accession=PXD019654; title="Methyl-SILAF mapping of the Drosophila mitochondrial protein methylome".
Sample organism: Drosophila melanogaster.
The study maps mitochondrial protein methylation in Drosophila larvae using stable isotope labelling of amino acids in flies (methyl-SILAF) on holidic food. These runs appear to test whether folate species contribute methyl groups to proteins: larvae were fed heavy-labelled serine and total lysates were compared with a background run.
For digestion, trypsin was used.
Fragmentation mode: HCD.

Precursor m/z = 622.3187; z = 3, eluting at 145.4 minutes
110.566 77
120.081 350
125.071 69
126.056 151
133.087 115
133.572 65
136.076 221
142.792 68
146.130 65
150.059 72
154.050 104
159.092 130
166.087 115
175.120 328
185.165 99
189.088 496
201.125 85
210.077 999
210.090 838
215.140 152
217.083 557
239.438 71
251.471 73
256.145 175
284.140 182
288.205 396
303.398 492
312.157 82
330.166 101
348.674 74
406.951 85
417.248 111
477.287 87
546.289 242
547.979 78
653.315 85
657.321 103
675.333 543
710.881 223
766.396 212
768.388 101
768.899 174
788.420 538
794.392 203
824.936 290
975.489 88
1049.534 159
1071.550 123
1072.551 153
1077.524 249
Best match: SELDTLIPWLEEELR with a sodium ion in place of a proton (+21.982 Da) (unlocalised)
Chance of being right: 90%
Protein match: Heat shock protein 75 kDa, mitochondrial (Trap1, A1Z6L9)
Residues: 564-578
Taxon: Drosophila melanogaster
Assignments: immonium W (159.092), y1 (175.120), a2 (189.088), internal TL (215.140), b2 (217.083), internal PW-CO (256.145), internal PW (284.140), y2 (288.205), b3-H2O (312.157), b3 (330.166), y3 (417.248), y4 (546.289), y5-H2O (657.321), y5 (675.333), a7 (766.396), y12++ (768.388), y6 (788.420), b7 (794.392), y13++ (824.936), a9 (1049.534), y8 (1071.550), y8 isotope (1072.551), b9 (1077.524)